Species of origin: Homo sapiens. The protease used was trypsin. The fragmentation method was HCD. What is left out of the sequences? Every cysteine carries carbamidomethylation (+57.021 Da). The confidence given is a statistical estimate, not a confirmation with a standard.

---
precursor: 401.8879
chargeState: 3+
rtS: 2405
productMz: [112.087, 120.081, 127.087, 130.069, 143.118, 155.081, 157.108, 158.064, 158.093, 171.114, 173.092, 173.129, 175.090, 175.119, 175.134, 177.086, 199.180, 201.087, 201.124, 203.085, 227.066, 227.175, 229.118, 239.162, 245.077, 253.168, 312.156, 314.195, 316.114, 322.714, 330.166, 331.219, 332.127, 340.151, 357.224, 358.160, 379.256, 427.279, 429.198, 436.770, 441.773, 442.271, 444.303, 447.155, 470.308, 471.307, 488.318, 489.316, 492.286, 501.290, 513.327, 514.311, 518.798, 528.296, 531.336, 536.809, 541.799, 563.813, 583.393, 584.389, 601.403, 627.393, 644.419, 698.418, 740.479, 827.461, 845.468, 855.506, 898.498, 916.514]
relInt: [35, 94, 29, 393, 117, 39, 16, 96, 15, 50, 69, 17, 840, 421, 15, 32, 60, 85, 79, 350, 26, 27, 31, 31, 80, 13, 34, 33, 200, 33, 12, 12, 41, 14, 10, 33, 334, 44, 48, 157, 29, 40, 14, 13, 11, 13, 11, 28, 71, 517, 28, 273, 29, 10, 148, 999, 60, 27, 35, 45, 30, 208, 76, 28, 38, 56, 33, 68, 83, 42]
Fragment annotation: 112.087 (immonium R-NH3), 157.108 (y1-H2O), 158.093 (y1-NH3), 173.092 (AE-CO internal), 173.129 (LS-CO internal), 175.090 (a2), 175.119 (y1), 199.180 (IL-CO internal), 201.087 (AE internal), 201.124 (LS internal), 203.085 (b2), 227.066 (ED-H2O internal), 227.175 (IL internal), 229.118 (DI internal), 245.077 (ED internal), 314.195 (y2-NH3), 316.114 (AED internal), 322.714 (y5++), 331.219 (y2), 332.127 (b3), 340.151 (EDI-H2O internal), 357.224 (SLR internal), 358.160 (EDI internal), 379.256 (y6++), 427.279 (y3-NH3), 429.198 (AEDI internal), 436.770 (y7++), 444.303 (y3), 447.155 (b4), 470.308 (LSLR internal), 492.286 (y8-H2O++), 501.290 (y8++), 513.327 (y4-H2O), 514.311 (y4-NH3), 528.296 (y9-NH3++), 531.336 (y4), 536.809 (y9++), 627.393 (y5-NH3), 644.419 (y5), 740.479 (y6-NH3), 855.506 (y7-NH3)
Shortlist: {"MAEDILSLRR": "firm"}
Molecular formula: C50H90N16O16S; Precursor error: -1.9 ppm; Backbone bonds with an ion: 9 of 9; From protein: Coiled-coil domain-containing protein 33 (CCDC33, Q8N5R6); Species: Homo sapiens; Measured neutral mass: 1202.642 Da